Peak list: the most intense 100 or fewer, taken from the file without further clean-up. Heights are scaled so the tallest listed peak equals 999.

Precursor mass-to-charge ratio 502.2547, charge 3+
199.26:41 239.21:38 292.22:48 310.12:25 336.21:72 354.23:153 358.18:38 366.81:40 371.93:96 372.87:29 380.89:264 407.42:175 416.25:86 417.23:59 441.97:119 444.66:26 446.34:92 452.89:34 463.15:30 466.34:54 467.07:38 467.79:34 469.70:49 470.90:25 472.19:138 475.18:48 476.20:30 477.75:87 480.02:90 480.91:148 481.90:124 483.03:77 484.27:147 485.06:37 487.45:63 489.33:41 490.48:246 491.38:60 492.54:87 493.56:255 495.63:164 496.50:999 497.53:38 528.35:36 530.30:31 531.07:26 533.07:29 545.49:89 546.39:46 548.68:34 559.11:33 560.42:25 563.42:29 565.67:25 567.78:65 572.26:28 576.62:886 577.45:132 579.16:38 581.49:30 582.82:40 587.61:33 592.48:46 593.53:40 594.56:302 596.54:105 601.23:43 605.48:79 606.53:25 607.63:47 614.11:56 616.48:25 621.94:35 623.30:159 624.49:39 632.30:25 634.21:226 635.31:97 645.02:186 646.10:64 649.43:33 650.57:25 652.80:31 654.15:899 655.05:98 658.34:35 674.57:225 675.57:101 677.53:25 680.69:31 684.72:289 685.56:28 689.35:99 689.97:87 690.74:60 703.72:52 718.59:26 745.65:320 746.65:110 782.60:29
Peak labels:
446.34	y4
545.49	y5 +V
674.57	y6 +E
745.65	y7 +A
441.97	y8++ +H
477.75	y9++ +A
576.62	y11++ +PT
634.21	y12++ +D
684.72	y13++ +T
239.21	b2 +HT
354.23	b3 +D
623.30	b6 +PTA
380.89	b7++ +H
416.25	b8++ +A
480.91	b9++ +E
371.93	b7-H2O++
407.42	b8-H2O++
496.50	parent-H2O+++
624.49	b6 isotope
675.57	y6 isotope
746.65	y7 isotope
Assignment: HTDPTAHAEVTAVR
Reliability: 99%
Molecular formula: C63H101N21O22 | Calculated monoisotopic mass: 1503.7430 Da | Matched intensity: 45% | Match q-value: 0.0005 | Order not shown by the fragments: P4-T5, T11-R14

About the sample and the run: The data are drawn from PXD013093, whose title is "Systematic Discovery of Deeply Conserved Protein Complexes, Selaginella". Organism of origin: Selaginella moellendorffii. Cleaved with trypsin. Tandem mass spectra were obtained on Orbitrap Fusion Lumos. Fragment tolerance: 0.5 m/z.